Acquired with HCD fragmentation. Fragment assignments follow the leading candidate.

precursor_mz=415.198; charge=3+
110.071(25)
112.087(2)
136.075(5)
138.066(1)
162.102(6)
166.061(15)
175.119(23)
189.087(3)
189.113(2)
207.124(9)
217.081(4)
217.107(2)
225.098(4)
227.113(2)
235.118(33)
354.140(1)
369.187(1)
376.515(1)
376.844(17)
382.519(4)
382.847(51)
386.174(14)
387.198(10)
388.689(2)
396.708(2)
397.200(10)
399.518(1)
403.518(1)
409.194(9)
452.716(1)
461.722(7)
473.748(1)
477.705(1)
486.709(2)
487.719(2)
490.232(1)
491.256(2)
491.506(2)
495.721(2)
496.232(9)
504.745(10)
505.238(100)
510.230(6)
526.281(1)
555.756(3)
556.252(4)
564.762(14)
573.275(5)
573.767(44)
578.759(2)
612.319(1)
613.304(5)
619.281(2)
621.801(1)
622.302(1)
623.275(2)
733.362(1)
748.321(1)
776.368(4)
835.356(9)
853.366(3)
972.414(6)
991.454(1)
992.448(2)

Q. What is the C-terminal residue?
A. Arginine, R.

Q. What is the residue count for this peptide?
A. The peptide is 10 residues long.

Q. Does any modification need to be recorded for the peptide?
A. Yes, record deamidation on N9.

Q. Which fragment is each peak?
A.
H immonium 110.071
R-NH3 immonium 112.087
Y immonium 136.075
y1 175.119
int(SE-CO) 189.087
a2 207.124
int(SE) 217.081
b2-H2O 217.107
int(HS) 225.098
b2 235.118
int(HSE) 354.140
y3-H2O 369.187
y9+++ 382.847
y3 387.198
y6-NH3++ 388.689
y6++ 397.200
prec-H2O+++ 409.194
y7-H2O++ 452.716
y7++ 461.722
y8-H2O++ 496.232
y8++ 505.238
y9-H2O++ 564.762
y9++ 573.767
y5-H2O 612.319
y5-NH3 613.304
y6-NH3 776.368
y8-H2O 991.454
y8-NH3 992.448

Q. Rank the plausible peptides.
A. PHSEYSRPN[+0.9840]R (very strong)